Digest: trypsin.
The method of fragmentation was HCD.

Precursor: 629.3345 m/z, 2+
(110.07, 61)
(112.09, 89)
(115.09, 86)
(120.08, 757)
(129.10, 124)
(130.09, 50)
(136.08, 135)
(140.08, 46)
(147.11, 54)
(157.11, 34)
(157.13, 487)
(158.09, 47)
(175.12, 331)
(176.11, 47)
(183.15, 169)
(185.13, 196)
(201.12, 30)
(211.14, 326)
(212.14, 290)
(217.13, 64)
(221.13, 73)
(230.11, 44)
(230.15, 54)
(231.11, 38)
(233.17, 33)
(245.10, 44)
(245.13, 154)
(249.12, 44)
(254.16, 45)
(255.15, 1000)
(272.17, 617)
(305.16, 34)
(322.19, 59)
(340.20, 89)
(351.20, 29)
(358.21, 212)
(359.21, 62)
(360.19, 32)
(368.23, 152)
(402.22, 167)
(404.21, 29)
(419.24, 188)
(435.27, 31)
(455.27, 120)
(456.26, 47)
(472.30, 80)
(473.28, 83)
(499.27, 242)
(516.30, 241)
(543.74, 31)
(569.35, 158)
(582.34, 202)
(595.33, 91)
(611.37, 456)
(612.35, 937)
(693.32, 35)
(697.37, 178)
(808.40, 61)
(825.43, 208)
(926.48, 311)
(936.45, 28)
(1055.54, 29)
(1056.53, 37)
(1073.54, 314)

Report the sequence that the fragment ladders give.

The precursor sits at m/z 629.3345 with charge 2+, so the neutral mass is 1256.654 Da.

y series, read from the C-terminus, beginning at water plus a proton (19.018):
y1 175.12: +156.10 = R
y2 322.19: +147.07 = F
y3 435.27: +113.08 = L/I
y4 582.34: +147.07 = F
y5 697.37: +115.03 = D
y6 825.43: +128.06 = Q
y7 926.48: +101.05 = T
y8 1073.54: +147.06 = F
Delta (MH+ - last y): 184.12 = tentatively A + L/I, order unknown

Sequence with mass gaps: [184.12]FTQDFLFR. Each L may be isoleucine.

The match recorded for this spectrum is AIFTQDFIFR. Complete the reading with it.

AI weighs 184.121, for the gap of 184.12.
Peptide mass: 1256.655 Da (calculated).

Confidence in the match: 99%
Peak annotations:
112.09 → R-NH3 immonium
120.08 → F immonium
157.11 → y1-H2O
157.13 → a2
158.09 → y1-NH3
175.12 → y1
185.13 → b2
305.16 → y2-NH3
322.19 → y2
404.21 → y6-H2O^2
435.27 → y3
582.34 → y4
697.37 → y5
808.40 → y6-NH3
825.43 → y6
926.48 → y7
1055.54 → y8-H2O
1056.53 → y8-H2O 13C
1073.54 → y8